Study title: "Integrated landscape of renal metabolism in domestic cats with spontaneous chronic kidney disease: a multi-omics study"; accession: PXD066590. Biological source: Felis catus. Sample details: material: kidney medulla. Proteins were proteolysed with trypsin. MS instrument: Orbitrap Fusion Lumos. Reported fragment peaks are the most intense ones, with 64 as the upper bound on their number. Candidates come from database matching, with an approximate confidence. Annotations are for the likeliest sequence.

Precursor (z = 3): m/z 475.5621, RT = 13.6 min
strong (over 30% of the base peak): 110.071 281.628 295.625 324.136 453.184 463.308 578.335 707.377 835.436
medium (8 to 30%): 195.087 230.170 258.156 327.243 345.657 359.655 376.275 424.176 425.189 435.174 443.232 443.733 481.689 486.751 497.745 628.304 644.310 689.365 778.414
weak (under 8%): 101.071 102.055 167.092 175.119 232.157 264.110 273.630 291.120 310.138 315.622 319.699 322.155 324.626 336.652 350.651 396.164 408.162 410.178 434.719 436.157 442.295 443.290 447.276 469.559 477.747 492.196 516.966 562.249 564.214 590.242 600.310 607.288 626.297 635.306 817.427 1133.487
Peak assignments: imm. E 102.06 | imm. H 110.07 | a2 167.09 | b2 195.09 | tag ion 230.17 | y2²⁺ 232.16 | b3-H2O 291.12 | b6²⁺ 295.63 | b7-NH3²⁺ 315.62 | b7²⁺ 324.14 | b8-H2O²⁺ 350.65 | b8²⁺ 359.66 | y1 376.28 | b4 396.16 | b9²⁺ 424.18 | a5 425.19 | b5-H2O 435.17 | b5-NH3 436.16 | b5 453.18 | y2 463.31 | p-H2O³⁺ 469.56 | y7-H2O²⁺ 477.75 | b10²⁺ 481.69 | y7²⁺ 486.75 | a6 562.25 | y3 578.34 | b6 590.24 | y10-NH3²⁺ 607.29 | y11-H2O²⁺ 635.31 | y11²⁺ 644.31 | y4-H2O 689.37 | y4 707.38 | y5 778.41 | y6-H2O 817.43 | y6 835.44
Ranked matches:
#1 HGNSGHGAEDSK[TMT6plex] [99%]
PTMs: a TMT 6/10/11-plex tag on K12; Theoretical neutral mass: 1423.6643 Da; Precursor mass error: +0.1 ppm; Explained intensity: 79%; Cleavages seen: 10 of 11; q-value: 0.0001; Neutral mass: 1423.664 Da